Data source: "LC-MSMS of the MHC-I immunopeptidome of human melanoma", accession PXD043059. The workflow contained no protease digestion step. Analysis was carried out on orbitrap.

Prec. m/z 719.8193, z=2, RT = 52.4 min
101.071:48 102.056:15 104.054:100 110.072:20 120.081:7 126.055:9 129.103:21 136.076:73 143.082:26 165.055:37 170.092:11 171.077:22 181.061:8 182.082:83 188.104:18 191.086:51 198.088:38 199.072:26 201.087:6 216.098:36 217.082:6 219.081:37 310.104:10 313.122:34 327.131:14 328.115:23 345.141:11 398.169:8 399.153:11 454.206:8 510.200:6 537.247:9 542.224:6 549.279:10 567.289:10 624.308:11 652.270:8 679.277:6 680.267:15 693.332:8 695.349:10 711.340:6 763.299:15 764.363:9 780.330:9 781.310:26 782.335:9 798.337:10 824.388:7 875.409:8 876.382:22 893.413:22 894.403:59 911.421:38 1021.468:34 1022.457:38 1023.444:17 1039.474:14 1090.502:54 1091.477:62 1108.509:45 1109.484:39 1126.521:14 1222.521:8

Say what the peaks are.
[(182.08, "y1 +Y"), (313.12, "y2 +M"), (1023.44, "y9"), (216.10, "b2 +QS"), (345.14, "b3 +E"), (798.34, "b8"), (911.42, "b9 +L"), (1039.47, "b10 +Q"), (1126.52, "b11 +S"), (510.20, "y4-18"), (198.09, "b2-18"), (199.07, "b2-17"), (327.13, "b3-18"), (328.12, "b3-17"), (398.17, "b4-18"), (399.15, "b4-17"), (542.22, "b6-18"), (679.28, "b7-18"), (680.27, "b7-17"), (780.33, "b8-18"), (781.31, "b8-17"), (893.41, "b9-18"), (894.40, "b9-17"), (1021.47, "b10-18"), (1022.46, "b10-17"), (1108.51, "b11-18"), (1109.48, "b11-17"), (101.07, "a1"), (188.10, "a2"), (191.09, "int. SM-28"), (201.09, "int. EA"), (217.08, "int. SE"), (219.08, "int. SM"), (102.06, "E immonium"), (104.05, "M immonium"), (110.07, "H immonium"), (136.08, "Y immonium")]

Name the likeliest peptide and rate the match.
QSEAGSHTLQSMY
Posterior probability: 99%
Close rivals: nothing close

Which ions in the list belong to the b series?
b2, b3, b8, b9, b10 and b11.

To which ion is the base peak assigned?
The peak at m/z 104.054 is the ion M immonium, which here means the immonium ion of methionine.